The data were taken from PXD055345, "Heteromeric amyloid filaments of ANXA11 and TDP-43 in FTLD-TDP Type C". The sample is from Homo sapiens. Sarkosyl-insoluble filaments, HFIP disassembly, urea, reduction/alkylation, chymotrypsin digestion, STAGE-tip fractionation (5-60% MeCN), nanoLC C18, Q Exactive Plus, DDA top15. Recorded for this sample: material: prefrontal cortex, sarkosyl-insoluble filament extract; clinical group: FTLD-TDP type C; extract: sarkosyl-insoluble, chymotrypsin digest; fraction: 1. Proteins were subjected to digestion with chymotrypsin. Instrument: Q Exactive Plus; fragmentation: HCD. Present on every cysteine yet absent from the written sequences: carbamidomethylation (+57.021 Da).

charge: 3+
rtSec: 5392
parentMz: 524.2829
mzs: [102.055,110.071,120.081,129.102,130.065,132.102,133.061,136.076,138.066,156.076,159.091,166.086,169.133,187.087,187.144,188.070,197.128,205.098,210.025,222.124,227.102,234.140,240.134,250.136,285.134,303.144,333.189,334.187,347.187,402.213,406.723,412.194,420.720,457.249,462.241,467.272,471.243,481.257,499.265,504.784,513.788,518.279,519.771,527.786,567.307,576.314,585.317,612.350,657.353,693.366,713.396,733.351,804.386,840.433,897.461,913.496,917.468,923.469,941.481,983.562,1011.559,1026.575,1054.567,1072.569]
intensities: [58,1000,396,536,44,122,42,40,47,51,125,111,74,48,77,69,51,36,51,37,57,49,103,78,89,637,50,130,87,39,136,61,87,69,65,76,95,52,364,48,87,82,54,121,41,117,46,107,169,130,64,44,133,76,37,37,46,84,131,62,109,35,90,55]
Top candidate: EKARPEFTLPVHF
P(correct): 99%
Modified residues: none; Chemical formula: C74H111N19O19; Calculated monoisotopic mass: 1569.8304 Da; Error: -2.2 ppm; Bonds covered: 7 of 12; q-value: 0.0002; Precursor neutral mass: 1569.827 Da; Order not fixed by the main ion series: E1-K2, A3-F7
Assignments:
mz,ion
166.086,y1
303.144,y2
402.213,y3
499.265,y4
250.136,y4(2+)
612.350,y5
713.396,y6
657.353,y11(2+)
1072.569,b9
585.317,b10(2+)
285.134,y2-H2O
481.257,y4-H2O
240.134,b2-H2O
467.272,b4-H2O
234.140,b4-H2O(2+)
693.366,b6-H2O
347.187,b6-H2O(2+)
840.433,b7-H2O
420.720,b7-H2O(2+)
941.481,b8-H2O
471.243,b8-H2O(2+)
1054.567,b9-H2O
527.786,b9-H2O(2+)
576.314,b10-H2O(2+)
102.055,a1
518.279,p-H2O(3+)
169.133,PV-CO internal
197.128,PV internal
227.102,PE internal
334.187,PVH internal
110.071,immonium H
120.081,immonium F